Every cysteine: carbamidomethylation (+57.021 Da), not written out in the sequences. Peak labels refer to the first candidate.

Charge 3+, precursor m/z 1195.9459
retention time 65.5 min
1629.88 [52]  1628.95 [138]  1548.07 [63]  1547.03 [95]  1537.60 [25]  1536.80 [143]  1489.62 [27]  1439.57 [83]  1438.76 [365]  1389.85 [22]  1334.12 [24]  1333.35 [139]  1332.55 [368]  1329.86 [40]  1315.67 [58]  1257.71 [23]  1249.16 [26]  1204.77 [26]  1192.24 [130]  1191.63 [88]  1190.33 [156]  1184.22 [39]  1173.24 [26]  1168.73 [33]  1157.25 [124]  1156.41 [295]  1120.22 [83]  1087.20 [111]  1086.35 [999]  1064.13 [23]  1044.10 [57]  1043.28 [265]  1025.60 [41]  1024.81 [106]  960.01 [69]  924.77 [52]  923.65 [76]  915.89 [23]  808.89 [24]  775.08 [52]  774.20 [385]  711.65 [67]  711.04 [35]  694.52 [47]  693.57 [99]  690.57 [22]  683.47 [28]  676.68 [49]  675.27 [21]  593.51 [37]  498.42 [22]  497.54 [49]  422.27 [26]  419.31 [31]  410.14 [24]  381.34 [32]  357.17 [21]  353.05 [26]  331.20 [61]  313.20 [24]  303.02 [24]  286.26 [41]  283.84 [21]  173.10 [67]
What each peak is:
y15: 1547.03
y15^2+: 774.20
y18^2+ +PAD: 915.89
y21^2+ +PGT: 1043.28
y23^2+ +PE: 1156.41
y24^2+ +A: 1191.63
y27^2+ +PAL: 1332.55
y28^2+ +D: 1389.85
y31^3+ +PVP: 1024.81
y33^3+ +PS: 1086.35
b2 +AT: 173.10
b4 +GT: 331.20
b8: 711.65
b10 +PD: 923.65
b13 +PAL: 1204.77
b4-18: 313.20
b8-18: 693.57
b14-18: 1257.71
a8: 683.47
b8-18 isotope: 694.52
b10 isotope: 924.77
y15 isotope: 1548.07
Best hit: ATGTPSPVPDPALAPEPGTPADPTASPPTRRPPGEIA, probability 90%
Mods: none
Molecular formula: C157H249N43O53
Monoisotopic mass: 3584.8111 Da
Matched intensity: 56%
Backbone bonds with an ion: 11 of 36
Order not fixed by the main ion series: A1-T2, G3-T4, P5-S6, P7-V8, P11-L13, P15-E16, P17-T19, P20-D22, P23-A37

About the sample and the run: Material from Methylorubrum extorquens PA1 was analysed. The sample: strain: PA1; material: bacterial cells. Enzymatic digestion was performed using trypsin. Fragmentation: HCD; instrument: Orbitrap Fusion. Expect fragment mass errors of up to 0.5 m/z.